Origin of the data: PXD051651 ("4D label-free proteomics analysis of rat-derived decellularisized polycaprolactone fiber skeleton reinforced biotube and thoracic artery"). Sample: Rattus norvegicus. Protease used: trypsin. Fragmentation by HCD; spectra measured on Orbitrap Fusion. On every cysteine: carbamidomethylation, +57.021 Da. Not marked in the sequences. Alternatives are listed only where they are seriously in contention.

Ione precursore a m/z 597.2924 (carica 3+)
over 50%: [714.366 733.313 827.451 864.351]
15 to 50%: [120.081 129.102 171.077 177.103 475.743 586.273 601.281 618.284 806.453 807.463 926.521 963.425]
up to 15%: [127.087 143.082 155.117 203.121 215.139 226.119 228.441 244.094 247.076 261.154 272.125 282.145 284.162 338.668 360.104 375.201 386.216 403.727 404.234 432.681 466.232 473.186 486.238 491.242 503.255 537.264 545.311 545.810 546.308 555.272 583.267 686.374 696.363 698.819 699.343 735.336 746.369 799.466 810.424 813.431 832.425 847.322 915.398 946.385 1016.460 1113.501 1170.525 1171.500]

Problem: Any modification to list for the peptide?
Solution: None to report.

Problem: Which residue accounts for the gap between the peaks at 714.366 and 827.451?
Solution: The spacing of 113.085 matches leucine or isoleucine (L/I), whose residue mass is 113.084.

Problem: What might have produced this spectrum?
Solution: KLEDDILVMDDQNNK
P(correct): 0.99

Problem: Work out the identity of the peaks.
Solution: 129.102: y1-H2O; 244.094: internal DQ; 247.076: internal MD; 261.154: y2; 360.104: internal EDD; 375.201: y3; 432.681: y7(2+); 473.186: internal LEDD; 486.238: y4-NH3; 503.255: y4; 583.267: b5-H2O; 601.281: b5; 618.284: y5; 686.374: a6; 696.363: b6-H2O; 699.343: b12-H2O(2+); 714.366: b6; 733.313: y6; 810.424: b7-NH3; 827.451: b7; 847.322: y7-NH3; 864.351: y7; 926.521: b8; 946.385: y8-NH3; 963.425: y8

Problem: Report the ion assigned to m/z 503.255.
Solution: m/z 503.255 is due to y4, that is, the last 4 residues (QNNK), charge 1+.

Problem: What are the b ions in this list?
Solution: b5, b6, b7 and b8.